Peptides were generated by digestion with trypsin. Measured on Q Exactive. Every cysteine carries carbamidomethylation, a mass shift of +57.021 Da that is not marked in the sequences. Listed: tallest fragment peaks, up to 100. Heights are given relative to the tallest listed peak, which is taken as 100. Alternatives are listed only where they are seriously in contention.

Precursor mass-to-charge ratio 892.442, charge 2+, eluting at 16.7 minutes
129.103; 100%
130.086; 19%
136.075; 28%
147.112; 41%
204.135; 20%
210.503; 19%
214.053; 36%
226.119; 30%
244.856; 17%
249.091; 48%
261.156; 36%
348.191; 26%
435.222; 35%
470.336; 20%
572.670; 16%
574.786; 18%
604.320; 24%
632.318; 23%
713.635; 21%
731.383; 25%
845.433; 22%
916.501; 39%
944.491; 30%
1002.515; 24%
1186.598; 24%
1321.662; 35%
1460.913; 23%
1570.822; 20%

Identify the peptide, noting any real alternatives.
FRDNVVGGVGANYSSNK
Probability: 99%

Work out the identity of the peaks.
* 129.103 = y1-H2O
* 147.112 = y1
* 916.501 = a9
* 261.156 = y2
* 435.222 = y4
* 944.491 = b9
* 136.075 = imm. Y
* 348.191 = y3
* 731.383 = b6
* 1186.598 = b12
* 604.320 = a5
* 632.318 = b5
* 845.433 = b8
* 130.086 = y1-NH3

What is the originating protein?
Porin (NITMOv2_3414, A0A0K2GFS7), residues 407 to 423.

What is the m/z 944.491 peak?
The peak at m/z 944.491 is b9: the first 9 residues (FRDNVVGGV), charge 1+.

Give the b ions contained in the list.
b5, b6, b8, b9 and b12.